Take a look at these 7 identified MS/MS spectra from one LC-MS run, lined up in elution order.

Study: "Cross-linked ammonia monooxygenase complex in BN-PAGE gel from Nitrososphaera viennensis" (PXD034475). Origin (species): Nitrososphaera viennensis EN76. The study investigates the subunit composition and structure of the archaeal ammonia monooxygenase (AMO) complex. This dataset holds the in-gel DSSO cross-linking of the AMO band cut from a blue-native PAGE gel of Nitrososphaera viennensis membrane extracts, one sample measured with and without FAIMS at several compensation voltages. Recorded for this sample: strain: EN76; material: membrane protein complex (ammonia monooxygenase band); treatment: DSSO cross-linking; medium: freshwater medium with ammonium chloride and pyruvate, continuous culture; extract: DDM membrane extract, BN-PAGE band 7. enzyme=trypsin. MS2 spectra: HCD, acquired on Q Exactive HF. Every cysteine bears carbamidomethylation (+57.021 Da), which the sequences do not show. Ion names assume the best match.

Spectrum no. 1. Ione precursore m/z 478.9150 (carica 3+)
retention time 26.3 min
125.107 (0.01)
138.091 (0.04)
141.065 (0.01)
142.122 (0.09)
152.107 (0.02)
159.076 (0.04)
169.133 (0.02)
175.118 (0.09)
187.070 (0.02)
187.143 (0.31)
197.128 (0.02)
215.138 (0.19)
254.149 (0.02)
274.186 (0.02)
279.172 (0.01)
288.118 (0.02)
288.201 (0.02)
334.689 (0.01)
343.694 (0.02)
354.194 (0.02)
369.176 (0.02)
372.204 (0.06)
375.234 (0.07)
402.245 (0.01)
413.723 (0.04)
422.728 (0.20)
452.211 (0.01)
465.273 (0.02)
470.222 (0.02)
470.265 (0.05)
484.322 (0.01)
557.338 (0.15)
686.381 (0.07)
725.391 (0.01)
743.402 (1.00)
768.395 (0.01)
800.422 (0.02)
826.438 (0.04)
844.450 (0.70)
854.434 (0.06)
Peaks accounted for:
* 175.118 = y1 +R
* 402.245 = y3 +LN
* 557.338 = b5
* 279.172 = b5²⁺
First choice: KSVLETNM(ox)NLNR - fairly high, 90%
Calculated monoisotopic mass: 1433.7297 Da | Error: -4.5 ppm | Explained intensity: 7% | Bond coverage: 3 of 11 | From protein: histidine kinase (NVIE_026350, A0A060HK76) | Protein's organism: Nitrososphaera viennensis

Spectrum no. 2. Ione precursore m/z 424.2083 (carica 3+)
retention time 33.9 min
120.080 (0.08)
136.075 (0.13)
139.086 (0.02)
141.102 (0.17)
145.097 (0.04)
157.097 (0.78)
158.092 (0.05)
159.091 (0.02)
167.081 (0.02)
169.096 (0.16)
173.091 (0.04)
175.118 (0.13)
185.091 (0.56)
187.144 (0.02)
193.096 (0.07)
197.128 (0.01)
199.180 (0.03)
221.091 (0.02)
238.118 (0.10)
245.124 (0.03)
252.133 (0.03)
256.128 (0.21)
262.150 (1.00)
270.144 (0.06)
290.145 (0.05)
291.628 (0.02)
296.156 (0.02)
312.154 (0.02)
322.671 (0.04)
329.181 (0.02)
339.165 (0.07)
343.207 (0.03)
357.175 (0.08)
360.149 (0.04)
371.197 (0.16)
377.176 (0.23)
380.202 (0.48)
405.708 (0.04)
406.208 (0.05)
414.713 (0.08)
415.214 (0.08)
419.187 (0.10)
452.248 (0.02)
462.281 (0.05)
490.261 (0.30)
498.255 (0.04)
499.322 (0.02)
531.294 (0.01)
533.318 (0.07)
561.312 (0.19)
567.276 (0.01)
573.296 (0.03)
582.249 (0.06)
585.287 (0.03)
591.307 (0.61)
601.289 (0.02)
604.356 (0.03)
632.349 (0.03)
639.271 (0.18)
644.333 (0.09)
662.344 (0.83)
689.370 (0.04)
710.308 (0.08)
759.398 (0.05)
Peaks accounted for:
* 175.118 = y1 +R
* 290.145 = y2 +D
* 419.187 = y3 +E
* 582.249 = y4 +Y
* 291.628 = y4²⁺
* 639.271 = y5 +G
* 710.308 = y6 +A
* 343.207 = b3 +RVS
* 561.312 = b5 +FA
* 632.349 = b6 +A
* 689.370 = b7 +G
* 158.092 = y1-NH3
* 120.080 = b2-NH3²⁺
* 533.318 = a5
* 604.356 = a6
* 136.075 = immonium Y
First choice: RVSFAAGYEDR - fairly high, 90%
Calculated monoisotopic mass: 1269.6102 Da | Error: -5.6 ppm | Explained intensity: 15% | Bond coverage: 7 of 10 | From protein: Exo-alpha-sialidase (NVIE_022460, A0A060HTT7) | Protein's organism: Nitrososphaera viennensis

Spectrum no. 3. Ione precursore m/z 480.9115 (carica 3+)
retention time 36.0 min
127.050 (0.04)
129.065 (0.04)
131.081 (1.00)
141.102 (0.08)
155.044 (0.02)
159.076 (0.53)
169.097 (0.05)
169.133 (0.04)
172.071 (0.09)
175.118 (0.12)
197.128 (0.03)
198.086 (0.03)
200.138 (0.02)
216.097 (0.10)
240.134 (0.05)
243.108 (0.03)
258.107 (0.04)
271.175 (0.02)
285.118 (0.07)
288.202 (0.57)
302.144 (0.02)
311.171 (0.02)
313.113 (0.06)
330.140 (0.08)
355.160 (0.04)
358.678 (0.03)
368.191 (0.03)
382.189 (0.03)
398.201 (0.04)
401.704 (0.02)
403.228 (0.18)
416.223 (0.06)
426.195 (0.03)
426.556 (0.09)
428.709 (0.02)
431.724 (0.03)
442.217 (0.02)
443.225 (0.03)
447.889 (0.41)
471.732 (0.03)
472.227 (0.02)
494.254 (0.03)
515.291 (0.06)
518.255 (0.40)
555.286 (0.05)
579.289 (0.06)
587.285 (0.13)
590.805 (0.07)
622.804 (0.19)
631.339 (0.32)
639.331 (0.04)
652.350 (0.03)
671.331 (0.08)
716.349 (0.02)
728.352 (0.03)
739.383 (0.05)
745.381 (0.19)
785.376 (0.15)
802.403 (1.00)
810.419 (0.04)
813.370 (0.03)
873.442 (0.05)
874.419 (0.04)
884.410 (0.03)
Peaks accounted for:
* 175.118 = y1 +R
* 579.289 = y5
* 716.349 = y6 +H
* 358.678 = y6²⁺
* 874.419 = y8 +AS
* 494.254 = y9²⁺ +L
* 587.285 = y11²⁺ +GE
* 622.804 = y12²⁺ +A
* 671.331 = y13²⁺ +P
* 447.889 = y13³⁺
* 197.128 = b2 +VP
* 431.724 = b9²⁺
* 416.223 = y4-CH4SO
* 515.291 = y5-CH4SO
* 652.350 = y6-CH4SO
* 739.383 = y7-CH4SO
* 785.376 = y7-H2O
* 810.419 = y8-CH4SO
* 428.709 = y8-H2O²⁺
* 555.286 = y11-CH4SO²⁺
* 590.805 = y12-CH4SO²⁺
* 639.331 = y13-CH4SO²⁺
* 169.133 = a2
First choice: VPAGELASHVASM(ox)R - fairly high, 90%
Calculated monoisotopic mass: 1439.7191 Da | Error: -4.5 ppm | Explained intensity: 24% | Bond coverage: 8 of 13 | From protein: histidine kinase (NVIE_001570, A0A060HME2) | Protein's organism: Nitrososphaera viennensis

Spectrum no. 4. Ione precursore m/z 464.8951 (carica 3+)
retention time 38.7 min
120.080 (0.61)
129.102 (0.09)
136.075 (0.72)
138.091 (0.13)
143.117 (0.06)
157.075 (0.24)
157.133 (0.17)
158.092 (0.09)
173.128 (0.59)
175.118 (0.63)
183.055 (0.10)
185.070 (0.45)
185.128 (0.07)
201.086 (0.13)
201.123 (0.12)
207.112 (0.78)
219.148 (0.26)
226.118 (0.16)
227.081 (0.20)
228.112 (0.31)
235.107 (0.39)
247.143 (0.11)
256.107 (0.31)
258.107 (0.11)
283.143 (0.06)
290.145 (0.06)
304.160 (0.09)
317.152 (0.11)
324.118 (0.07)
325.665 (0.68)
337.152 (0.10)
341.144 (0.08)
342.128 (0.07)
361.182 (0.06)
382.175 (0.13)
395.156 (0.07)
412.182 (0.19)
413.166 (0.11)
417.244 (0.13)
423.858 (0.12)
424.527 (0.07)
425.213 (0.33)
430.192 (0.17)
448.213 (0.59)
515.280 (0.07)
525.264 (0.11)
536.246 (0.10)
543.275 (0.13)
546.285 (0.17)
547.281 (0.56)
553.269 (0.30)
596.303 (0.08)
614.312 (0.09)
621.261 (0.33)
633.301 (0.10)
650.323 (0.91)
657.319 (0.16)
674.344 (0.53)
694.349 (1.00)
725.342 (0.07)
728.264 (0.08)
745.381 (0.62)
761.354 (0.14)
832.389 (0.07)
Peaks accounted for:
* 175.118 = y1 +R
* 425.213 = y3 +SY
* 553.269 = y4 +Q
* 650.323 = y5 +P
* 325.665 = y5²⁺
* 258.107 = b2 +QE
* 430.192 = b4 +TA
* 543.275 = b5 +I
* 614.312 = b6 +A
* 158.092 = y1-NH3
* 536.246 = y4-NH3
* 633.301 = y5-NH3
* 317.152 = y5-NH3²⁺
* 761.354 = y6-H2O
* 832.389 = y7-H2O
* 341.144 = b3-H2O
* 342.128 = b3-NH3
* 412.182 = b4-H2O
* 413.166 = b4-NH3
* 525.264 = b5-H2O
* 596.303 = b6-H2O
* 725.342 = b7-H2O
* 515.280 = a5
* 136.075 = immonium Y
First choice: QETAIAEPQSYR - high, 99%
Calculated monoisotopic mass: 1391.6681 Da | Error: -3.3 ppm | Explained intensity: 35% | Bond coverage: 8 of 11 | From protein: Uncharacterized protein (NVIE_005330, A0A060HDC1) | Protein's organism: Nitrososphaera viennensis

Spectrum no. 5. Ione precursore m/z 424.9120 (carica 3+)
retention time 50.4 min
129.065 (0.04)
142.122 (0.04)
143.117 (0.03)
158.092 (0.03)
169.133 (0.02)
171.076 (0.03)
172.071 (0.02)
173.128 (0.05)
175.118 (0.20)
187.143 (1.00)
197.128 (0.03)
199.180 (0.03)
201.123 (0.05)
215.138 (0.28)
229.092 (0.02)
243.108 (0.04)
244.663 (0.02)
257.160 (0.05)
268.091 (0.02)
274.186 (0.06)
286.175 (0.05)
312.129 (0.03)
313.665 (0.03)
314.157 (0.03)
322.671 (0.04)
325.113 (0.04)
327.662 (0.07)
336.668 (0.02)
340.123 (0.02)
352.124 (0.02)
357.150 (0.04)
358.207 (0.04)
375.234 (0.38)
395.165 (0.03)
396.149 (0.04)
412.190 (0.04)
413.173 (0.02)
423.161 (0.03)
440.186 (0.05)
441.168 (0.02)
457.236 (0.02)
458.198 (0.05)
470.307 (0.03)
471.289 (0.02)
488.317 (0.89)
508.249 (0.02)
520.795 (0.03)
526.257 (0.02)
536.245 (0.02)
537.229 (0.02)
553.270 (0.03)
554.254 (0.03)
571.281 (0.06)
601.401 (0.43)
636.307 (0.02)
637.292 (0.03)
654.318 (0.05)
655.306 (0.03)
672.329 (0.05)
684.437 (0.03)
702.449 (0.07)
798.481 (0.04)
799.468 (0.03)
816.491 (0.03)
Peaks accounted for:
* 175.118 = y1 +R
* 274.186 = y2 +V
* 375.234 = y3 +T
* 488.317 = y4 +I
* 244.663 = y4²⁺
* 601.401 = y5 +L
* 702.449 = y6 +T
* 816.491 = y7 +N
* 215.138 = b2 +TI
* 286.175 = b3 +A
* 457.236 = b5 +GN
* 571.281 = b6 +N
* 672.329 = b7 +T
* 158.092 = y1-NH3
* 257.160 = y2-NH3
* 358.207 = y3-NH3
* 470.307 = y4-H2O
* 471.289 = y4-NH3
* 684.437 = y6-H2O
* 798.481 = y7-H2O
* 799.468 = y7-NH3
* 520.795 = y10-H2O²⁺
* 197.128 = b2-H2O
* 553.270 = b6-H2O
* 554.254 = b6-NH3
* 654.318 = b7-H2O
* 655.306 = b7-NH3
* 187.143 = a2
* 129.065 = int. AG
* 172.071 = int. GN
* 173.128 = int. TV-CO
* 201.123 = int. TV
* 229.092 = int. NN
* 243.108 = int. AGN
* 357.150 = int. AGNN
First choice: TIAGNNTLITVR - high, 99%
Calculated monoisotopic mass: 1271.7197 Da | Error: -4.4 ppm | Explained intensity: 83% | Bond coverage: 9 of 11 | From protein: Uncharacterized protein (NVIE_016740, A0A060HS03) | Protein's organism: Nitrososphaera viennensis

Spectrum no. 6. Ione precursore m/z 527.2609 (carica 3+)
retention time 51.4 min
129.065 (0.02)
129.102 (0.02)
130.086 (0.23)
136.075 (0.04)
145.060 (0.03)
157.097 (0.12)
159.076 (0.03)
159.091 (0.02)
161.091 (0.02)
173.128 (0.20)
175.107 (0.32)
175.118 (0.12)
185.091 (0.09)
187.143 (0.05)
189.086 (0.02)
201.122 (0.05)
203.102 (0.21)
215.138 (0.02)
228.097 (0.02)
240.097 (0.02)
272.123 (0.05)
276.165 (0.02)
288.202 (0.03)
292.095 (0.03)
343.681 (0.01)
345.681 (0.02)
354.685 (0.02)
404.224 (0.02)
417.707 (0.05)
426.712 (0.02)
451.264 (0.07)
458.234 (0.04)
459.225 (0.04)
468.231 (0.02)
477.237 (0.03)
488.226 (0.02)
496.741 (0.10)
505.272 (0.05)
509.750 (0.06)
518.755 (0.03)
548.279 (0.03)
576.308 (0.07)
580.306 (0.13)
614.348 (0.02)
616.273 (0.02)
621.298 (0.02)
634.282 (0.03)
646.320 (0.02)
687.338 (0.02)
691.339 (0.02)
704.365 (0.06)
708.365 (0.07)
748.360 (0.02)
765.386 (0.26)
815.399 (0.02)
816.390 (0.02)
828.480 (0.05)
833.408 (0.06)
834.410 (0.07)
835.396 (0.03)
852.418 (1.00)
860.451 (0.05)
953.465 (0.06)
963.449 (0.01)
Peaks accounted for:
* 175.118 = y1 +R
* 276.165 = y2 +T
* 404.224 = y3 +Q
* 505.272 = y4 +T
* 576.308 = y5 +A
* 704.365 = y6 +Q
* 833.408 = y7 +E
* 145.060 = b2 +GS
* 292.095 = b3 +M(ox)
* 634.282 = b6 +IQT
* 687.338 = y6-NH3
* 343.681 = y6-H2O²⁺
* 815.399 = y7-H2O
* 228.097 = b3-CH4SO
* 616.273 = b6-H2O
* 834.410 = y7 M+1
First choice: GSM(ox)IQTIEQATQTR - fairly high, 90%
Calculated monoisotopic mass: 1578.7672 Da | Error: -4.0 ppm | Explained intensity: 14% | Bond coverage: 10 of 13 | From protein: Exosome complex RNA-binding protein (ecr, A0A060HLZ5) | Protein's organism: Nitrososphaera viennensis

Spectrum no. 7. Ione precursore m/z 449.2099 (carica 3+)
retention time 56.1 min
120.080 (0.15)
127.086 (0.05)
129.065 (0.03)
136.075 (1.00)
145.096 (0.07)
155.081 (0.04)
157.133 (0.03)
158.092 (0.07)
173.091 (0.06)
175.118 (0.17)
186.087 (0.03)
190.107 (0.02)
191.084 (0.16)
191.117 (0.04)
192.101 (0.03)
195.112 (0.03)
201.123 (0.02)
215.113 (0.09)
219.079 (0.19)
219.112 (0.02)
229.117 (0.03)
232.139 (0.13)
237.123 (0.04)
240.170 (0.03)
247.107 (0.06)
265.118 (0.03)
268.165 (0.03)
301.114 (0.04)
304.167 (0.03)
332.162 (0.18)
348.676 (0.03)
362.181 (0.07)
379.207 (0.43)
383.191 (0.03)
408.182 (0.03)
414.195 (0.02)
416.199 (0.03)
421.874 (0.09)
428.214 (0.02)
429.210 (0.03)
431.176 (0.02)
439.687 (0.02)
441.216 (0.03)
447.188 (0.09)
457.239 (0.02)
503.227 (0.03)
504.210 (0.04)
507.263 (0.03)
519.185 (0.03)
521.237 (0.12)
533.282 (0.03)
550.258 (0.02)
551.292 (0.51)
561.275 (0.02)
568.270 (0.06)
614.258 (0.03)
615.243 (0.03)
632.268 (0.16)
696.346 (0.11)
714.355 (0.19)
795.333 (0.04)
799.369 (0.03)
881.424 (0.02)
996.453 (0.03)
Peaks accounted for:
* 175.118 = y1 +R
* 232.139 = y2 +G
* 379.207 = y3 +F
* 190.107 = y3²⁺
* 551.292 = y5 +TA
* 714.355 = y6 +Y
* 219.079 = b2 +M(ox)A
* 332.162 = b3 +L
* 447.188 = b4 +D
* 504.210 = b5 +G
* 632.268 = b6 +Q
* 795.333 = b7 +Y
* 158.092 = y1-NH3
* 215.113 = y2-NH3
* 362.181 = y3-NH3
* 533.282 = y5-H2O
* 696.346 = y6-H2O
* 348.676 = y6-H2O²⁺
* 881.424 = y8-H2O
* 441.216 = y8-H2O²⁺
* 996.453 = y9-H2O
* 155.081 = b2-CH4SO
* 268.165 = b3-CH4SO
* 383.191 = b4-CH4SO
* 568.270 = b6-CH4SO
* 614.258 = b6-H2O
* 615.243 = b6-NH3
* 191.084 = a2
* 304.167 = a3
* 145.096 = int. TA-CO
* 173.091 = int. TA
* 186.087 = int. GQ
* 191.117 = int. AF-CO
* 201.123 = int. LD-CO
* 219.112 = int. AF
* 229.117 = int. LD
* 237.123 = int. YT-CO
* 247.107 = int. YT-H2O
* 265.118 = int. YT
* 301.114 = int. DGQ
* 414.195 = int. LDGQ
* 120.080 = immonium F
* 136.075 = immonium Y
First choice: M(ox)ALDGQYTAFGR - high, 99%
Calculated monoisotopic mass: 1344.6132 Da | Error: -4.0 ppm | Explained intensity: 86% | Bond coverage: 9 of 11 | From protein: dolichyl-phosphooligosaccharide-protein glycotransferase (NVIE_025270, A0A060HUN4) | Protein's organism: Nitrososphaera viennensis